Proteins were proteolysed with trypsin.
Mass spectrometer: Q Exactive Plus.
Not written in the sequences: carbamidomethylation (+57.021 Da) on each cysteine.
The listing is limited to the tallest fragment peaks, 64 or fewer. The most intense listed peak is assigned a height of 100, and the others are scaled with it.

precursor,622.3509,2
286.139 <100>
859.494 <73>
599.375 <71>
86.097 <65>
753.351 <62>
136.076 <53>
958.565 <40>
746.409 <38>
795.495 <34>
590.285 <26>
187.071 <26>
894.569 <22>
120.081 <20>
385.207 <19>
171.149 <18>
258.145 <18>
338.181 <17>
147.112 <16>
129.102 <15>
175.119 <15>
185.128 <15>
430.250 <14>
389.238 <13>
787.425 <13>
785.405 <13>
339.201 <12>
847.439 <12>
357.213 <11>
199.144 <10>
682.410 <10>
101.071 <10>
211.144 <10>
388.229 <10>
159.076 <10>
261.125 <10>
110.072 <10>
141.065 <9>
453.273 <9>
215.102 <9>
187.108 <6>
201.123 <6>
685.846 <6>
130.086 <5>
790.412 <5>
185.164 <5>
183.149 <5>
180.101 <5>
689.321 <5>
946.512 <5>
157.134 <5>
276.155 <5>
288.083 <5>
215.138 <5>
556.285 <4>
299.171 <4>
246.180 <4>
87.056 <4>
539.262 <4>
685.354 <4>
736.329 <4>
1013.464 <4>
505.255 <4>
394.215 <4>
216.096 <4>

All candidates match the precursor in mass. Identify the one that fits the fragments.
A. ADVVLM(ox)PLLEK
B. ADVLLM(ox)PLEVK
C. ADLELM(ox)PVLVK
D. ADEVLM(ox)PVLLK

(A)

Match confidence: almost certain
Peaks accounted for: 86.10 -> Imm-L/I, 129.10 -> y1-H2O, 130.09 -> y1-NH3, 147.11 -> y1, 159.08 -> a2, 171.15 -> VV-CO internal, 183.15 -> PL-CO internal, 187.07 -> b2, 187.11 -> DV-CO internal, 199.14 -> VV internal, 211.14 -> PL internal, 215.10 -> DV internal, 258.15 -> a3, 261.13 -> LM(ox) internal, 276.16 -> y2, 286.14 -> b3, 357.21 -> a4, 385.21 -> b4, 389.24 -> y3, 430.25 -> y7++, 453.27 -> PLLE internal, 599.38 -> y5, 682.41 -> y6-CH4SO, 746.41 -> y6, 795.50 -> y7-CH4SO, 859.49 -> y7, 894.57 -> y8-CH4SO, 958.57 -> y8